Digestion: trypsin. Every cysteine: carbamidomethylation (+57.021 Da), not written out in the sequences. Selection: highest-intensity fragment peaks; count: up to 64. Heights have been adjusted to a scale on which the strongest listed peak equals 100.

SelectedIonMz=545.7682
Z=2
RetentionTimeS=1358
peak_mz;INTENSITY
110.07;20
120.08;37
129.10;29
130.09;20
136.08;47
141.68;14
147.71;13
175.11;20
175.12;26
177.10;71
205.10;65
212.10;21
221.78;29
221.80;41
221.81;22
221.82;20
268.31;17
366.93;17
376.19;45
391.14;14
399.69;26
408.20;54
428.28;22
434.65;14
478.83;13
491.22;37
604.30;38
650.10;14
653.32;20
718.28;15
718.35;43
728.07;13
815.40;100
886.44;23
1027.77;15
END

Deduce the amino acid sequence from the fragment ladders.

Precursor (2+) at m/z 545.7682: neutral mass 1089.522 Da.

y series read C-terminus first; origin at water plus a proton (19.018):
y1 175.12: +156.10 = R
y3 376.19: +201.07 = a gap that fits N + S (order open)
y4 491.22: +115.03 = D
y5 604.30: +113.08 = L/I
y6 718.35: +114.05 = N
y7 815.40: +97.05 = P
y8 886.44: +71.04 = A
The last y ion falls 204.09 short of MH+, which corresponds to a gap that fits F + G (order open)

Partial sequence: [204.09 Da]APNLD[201.07 Da]R. Mass does not tell L from I, so L stands for either.

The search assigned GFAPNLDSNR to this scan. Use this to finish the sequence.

204.09: GF, 204.090 by calculation
201.07: SN, 201.075 by calculation
Total: 1089.520 Da calculated, 1089.522 Da from the precursor.

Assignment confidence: 99%
Explained peaks: y7+ at 815.40 | a2+ at 177.10 | b2+ at 205.10 | y7++ at 408.20 | y3+ at 376.19 | y6+ at 718.35 | y5+ at 604.30 | y4+ at 491.22 | imm. F at 120.08 | y1+ at 175.12 | y7-NH3++ at 399.69 | y8+ at 886.44 | int PN at 212.10